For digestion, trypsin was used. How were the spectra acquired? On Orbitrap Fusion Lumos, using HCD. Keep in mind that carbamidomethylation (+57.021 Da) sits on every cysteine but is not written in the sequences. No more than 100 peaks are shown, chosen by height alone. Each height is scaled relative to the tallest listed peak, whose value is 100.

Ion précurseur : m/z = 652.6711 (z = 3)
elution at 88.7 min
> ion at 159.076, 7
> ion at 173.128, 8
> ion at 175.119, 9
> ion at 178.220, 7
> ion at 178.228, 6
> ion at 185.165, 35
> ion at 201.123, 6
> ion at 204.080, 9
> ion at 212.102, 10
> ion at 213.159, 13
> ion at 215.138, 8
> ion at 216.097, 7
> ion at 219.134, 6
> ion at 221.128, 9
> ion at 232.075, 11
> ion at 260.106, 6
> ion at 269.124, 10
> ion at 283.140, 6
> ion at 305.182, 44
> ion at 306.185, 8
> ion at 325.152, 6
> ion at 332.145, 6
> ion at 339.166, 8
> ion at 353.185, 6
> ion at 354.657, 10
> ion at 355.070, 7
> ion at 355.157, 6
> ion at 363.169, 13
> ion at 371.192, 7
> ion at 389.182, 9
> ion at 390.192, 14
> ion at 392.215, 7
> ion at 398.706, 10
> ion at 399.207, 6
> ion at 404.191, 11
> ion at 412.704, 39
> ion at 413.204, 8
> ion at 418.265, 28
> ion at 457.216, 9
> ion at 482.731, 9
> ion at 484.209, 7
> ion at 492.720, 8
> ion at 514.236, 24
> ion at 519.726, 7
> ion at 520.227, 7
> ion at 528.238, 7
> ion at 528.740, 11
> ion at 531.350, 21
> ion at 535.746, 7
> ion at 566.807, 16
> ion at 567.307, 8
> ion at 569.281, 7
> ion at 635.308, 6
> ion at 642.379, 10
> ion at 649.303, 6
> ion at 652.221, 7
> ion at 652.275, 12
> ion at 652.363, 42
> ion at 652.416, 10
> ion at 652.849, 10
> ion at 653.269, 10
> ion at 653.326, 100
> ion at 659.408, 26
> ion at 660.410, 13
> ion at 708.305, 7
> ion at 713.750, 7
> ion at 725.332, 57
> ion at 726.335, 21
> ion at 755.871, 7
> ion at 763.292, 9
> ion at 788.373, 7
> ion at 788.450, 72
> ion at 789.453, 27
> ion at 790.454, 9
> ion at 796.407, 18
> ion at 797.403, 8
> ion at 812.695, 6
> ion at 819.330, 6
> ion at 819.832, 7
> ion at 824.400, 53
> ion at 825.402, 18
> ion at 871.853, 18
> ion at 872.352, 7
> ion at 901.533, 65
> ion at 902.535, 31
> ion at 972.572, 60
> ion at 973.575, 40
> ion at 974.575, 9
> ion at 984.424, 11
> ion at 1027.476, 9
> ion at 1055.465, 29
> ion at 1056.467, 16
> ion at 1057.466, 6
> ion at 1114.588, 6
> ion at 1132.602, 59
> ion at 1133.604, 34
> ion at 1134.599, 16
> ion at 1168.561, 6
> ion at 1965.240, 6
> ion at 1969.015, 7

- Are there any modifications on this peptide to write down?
  Yes. Modification(s): deamidation on Q12.

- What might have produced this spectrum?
  1. GRDQGPNVCALQ(deam)QILGTK	99%

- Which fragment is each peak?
  internal-GT 159.076 | y4-NH3++ 201.123 | internal-CA-CO 204.080 | internal-PN 212.102 | internal-CA 232.075 | internal-VC 260.106 | internal-GPN 269.124 | internal-QGP 283.140 | y3 305.182 | y3 isotope 306.185 | b7-NH3++ 354.657 | b7-NH3++ isotope 355.157 | b7++ 363.169 | internal-LQ(deam)Q 371.192 | b8-NH3++ 404.191 | b8++ 412.704 | b8++ isotope 413.204 | y4 418.265 | b4 457.216 | b9-NH3++ 484.209 | b9++ 492.720 | b5 514.236 | b10-NH3++ 519.726 | b10-NH3++ isotope 520.227 | b10++ 528.238 | y5 531.350 | y10++ 566.807 | y10++ isotope 567.307 | y6-NH3 642.379 | b12++ 649.303 | y6 659.408 | y6 isotope 660.410 | b7-NH3 708.305 | b7 725.332 | b7 isotope 726.335 | y7 788.450 | y7 isotope 789.453 | y7 2nd isotope 790.454 | a8 796.407 | a8 isotope 797.403 | b8 824.400 | b8 isotope 825.402 | y8 901.533 | y8 isotope 902.535 | y9 972.572 | y9 isotope 973.575 | y9 2nd isotope 974.575 | b9 984.424 | a10 1027.476 | b10 1055.465 | b10 isotope 1056.467 | b10 2nd isotope 1057.466 | y10-H2O 1114.588 | y10 1132.602 | y10 isotope 1133.604 | y10 2nd isotope 1134.599 | b11 1168.561

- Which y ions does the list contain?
  y3, y4, y5, y6, y7, y8, y9 and y10.

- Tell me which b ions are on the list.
  b4, b5, b7, b8, b9, b10, b11 and b12.